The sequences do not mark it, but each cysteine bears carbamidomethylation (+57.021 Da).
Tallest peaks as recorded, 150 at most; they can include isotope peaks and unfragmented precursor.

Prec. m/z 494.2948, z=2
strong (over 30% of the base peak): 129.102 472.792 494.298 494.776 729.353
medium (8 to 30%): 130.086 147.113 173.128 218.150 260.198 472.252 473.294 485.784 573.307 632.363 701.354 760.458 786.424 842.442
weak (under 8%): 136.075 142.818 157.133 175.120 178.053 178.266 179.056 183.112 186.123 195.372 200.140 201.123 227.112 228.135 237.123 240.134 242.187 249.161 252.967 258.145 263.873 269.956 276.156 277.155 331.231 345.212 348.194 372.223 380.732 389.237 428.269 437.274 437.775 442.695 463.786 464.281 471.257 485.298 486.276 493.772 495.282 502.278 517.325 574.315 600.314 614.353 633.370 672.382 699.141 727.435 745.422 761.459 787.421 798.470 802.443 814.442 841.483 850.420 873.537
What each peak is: 129.10 y1-H2O, 130.09 y1-NH3, 147.11 y1, 200.14 a2, 228.14 b2, 258.15 y2-H2O, 276.16 y2, 372.22 y6-NH3^2, 380.73 y6^2, 389.24 y3, 428.27 y7-H2O^2, 437.27 y7^2, 437.78 y7^2 isotope, 471.26 b4, 485.78 p-NH3^2, 494.30 p^2, 614.35 y5-H2O, 632.36 y5, 633.37 y5 isotope, 760.46 y6, 761.46 y6 isotope, 841.48 b7, 873.54 y7
Peptide: (carb)-ALKDKIEK
Reliability: strong, 85%
Close rivals: nothing close
Modified residues: carbamylation on the N-terminus
Chemical formula: C43H78N12O14
Precursor error: -1.0 ppm
Explained intensity: 40%
Source protein: Endoplasmin (Hsp90b1, P08113)
Observed mass: 986.575 Da

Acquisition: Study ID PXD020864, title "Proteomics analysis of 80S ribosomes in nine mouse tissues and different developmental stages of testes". Biological source: Mus musculus. Recorded for this sample: material: testis; time: adult; extract: 80S ribosome (monosome) proteins. The peptides come from proteins digested with trypsin. Precursors were fragmented using HCD; instrument: Orbitrap Fusion Lumos.